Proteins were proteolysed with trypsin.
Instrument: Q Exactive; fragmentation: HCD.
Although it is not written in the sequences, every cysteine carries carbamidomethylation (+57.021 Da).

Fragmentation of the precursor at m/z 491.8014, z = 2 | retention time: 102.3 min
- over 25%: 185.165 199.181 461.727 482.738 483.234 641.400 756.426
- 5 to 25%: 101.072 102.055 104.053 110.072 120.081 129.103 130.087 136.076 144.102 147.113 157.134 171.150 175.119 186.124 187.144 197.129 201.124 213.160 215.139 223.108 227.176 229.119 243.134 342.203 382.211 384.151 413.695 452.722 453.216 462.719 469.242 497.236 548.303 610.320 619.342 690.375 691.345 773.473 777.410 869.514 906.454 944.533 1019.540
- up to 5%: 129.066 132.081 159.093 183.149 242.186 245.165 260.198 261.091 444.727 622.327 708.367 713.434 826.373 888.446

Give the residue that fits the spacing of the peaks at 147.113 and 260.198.
The residue mass of leucine or isoleucine (L/I) is 113.084, which matches the gap of 113.085.

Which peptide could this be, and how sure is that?
IIDPNGIIK, confident, 99%

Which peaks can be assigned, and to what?
- 147.113: y(1)
- 260.198: y(2)
- 641.400: y(6)
- 756.426: y(7)
- 869.514: y(8)
- 227.176: b(2)
- 342.203: b(3)
- 610.320: b(6)
- 129.103: y(1)-H2O
- 130.087: y(1)-NH3
- 242.186: y(2)-H2O
- 199.181: a(2)
- 382.211: int PNGI
- 384.151: int DPNG

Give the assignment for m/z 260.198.
For m/z 260.198, the assignment is y(2): the last 2 residues (IK), charge 1+.

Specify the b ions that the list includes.
b2, b3 and b6.